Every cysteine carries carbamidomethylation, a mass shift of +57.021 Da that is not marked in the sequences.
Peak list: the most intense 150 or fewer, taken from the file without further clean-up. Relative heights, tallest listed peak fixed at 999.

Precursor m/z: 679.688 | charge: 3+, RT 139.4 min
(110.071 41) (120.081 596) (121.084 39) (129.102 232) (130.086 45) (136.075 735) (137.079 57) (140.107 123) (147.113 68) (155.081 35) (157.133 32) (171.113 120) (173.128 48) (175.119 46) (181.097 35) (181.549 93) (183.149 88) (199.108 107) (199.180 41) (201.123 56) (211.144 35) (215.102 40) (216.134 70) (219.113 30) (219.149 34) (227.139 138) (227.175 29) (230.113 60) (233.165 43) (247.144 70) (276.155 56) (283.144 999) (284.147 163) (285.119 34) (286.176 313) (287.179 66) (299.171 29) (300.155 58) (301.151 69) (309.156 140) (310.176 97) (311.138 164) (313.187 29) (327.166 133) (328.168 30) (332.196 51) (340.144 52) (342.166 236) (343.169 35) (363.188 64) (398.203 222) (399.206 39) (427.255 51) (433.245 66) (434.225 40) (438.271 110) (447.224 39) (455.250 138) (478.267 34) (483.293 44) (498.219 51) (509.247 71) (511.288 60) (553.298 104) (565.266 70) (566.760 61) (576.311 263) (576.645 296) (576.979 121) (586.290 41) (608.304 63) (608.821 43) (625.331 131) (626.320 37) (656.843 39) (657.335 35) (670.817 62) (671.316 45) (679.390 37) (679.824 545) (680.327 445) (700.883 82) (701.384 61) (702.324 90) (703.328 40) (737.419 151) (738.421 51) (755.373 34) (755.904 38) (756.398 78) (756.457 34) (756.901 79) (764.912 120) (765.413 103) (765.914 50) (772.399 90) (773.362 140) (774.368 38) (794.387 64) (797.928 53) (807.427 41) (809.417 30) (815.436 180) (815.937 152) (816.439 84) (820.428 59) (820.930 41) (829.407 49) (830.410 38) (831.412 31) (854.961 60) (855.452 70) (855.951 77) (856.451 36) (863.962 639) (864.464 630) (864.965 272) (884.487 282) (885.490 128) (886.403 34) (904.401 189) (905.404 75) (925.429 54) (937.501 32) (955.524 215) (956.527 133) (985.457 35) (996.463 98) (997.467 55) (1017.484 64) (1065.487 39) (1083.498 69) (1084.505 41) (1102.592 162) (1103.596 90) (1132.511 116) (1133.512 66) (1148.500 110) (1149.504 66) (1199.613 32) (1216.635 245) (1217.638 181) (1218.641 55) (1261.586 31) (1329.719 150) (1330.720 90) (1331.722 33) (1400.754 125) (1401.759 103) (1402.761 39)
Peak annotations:
y1+ +K	147.113
y2+ +Y	310.176
y3+ +K	438.271
y4+ +D	553.298
y5+ +K(prop)	737.419
y6+ +F	884.487
y7+ +A	955.524
y7++	478.267
y8+ +F	1102.592
y9+ +N	1216.635
y9++	608.821
y10+ +L	1329.719
y11+ +A	1400.754
y11++	700.883
y12++ +Q	764.912
y13++ +T	815.436
y14++ +P	863.962
y14+++	576.311
y15++ +F	937.501
y15+++	625.331
b2+ +YF	311.138
y1-H2O+	129.102
y1-NH3+	130.086
y9-NH3+	1199.613
y12-H2O++	755.904
y12-NH3++	756.398
y14-H2O++	854.961
a2+	283.144
PT-CO internal	171.113
PT-H2O internal	181.097
PT internal	199.108
FA internal	219.113
TQ internal	230.113
ALN internal	299.171
K(prop)D internal	300.155
TQA internal	301.151
PTQ-H2O internal	309.156
QAL internal	313.187
PTQ internal	327.166
FK(prop) internal	332.196
PTQA internal	398.203
FK(prop)D internal	447.224
PTQAL internal	511.288
Imm-F	120.081
Imm-Y	136.075
Imm-F isotope	121.084
Imm-Y isotope	137.079
a2+ isotope	284.147
PTQ internal isotope	328.168
PTQA internal isotope	399.206
y14+++ isotope	576.645
y14+++ 2nd isotope	576.979
y11++ isotope	701.384
y5+ isotope	738.421
y12-NH3++ isotope	756.901
y12++ isotope	765.413
y12++ 2nd isotope	765.914
y13++ isotope	815.937
y13++ 2nd isotope	816.439
y14++ isotope	864.464
y14++ 2nd isotope	864.965
y6+ isotope	885.490
y7+ isotope	956.527
y8+ isotope	1103.596
y9+ isotope	1217.638
y9+ 2nd isotope	1218.641
y10+ isotope	1330.720
y10+ 2nd isotope	1331.722
y11+ isotope	1401.759
y11+ 2nd isotope	1402.761
Putative peptide: YFPTQALNFAFK(prop)DKYK
Posterior probability: 0.90
Alternative assignments: nothing close
PTMs: propionylation on K12 | Formula: C100H141N21O25 | Theoretical neutral mass: 2036.0407 Da | Cleavages seen: 15 of 15 | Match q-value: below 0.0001 | Neutral mass: 2036.042 Da | Order not fixed by the main ion series: none

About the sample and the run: The study covers Escherichia coli and Homo sapiens. The digesting enzyme was trypsin. Recorded with HCD fragmentation (instrument: Orbitrap Eclipse).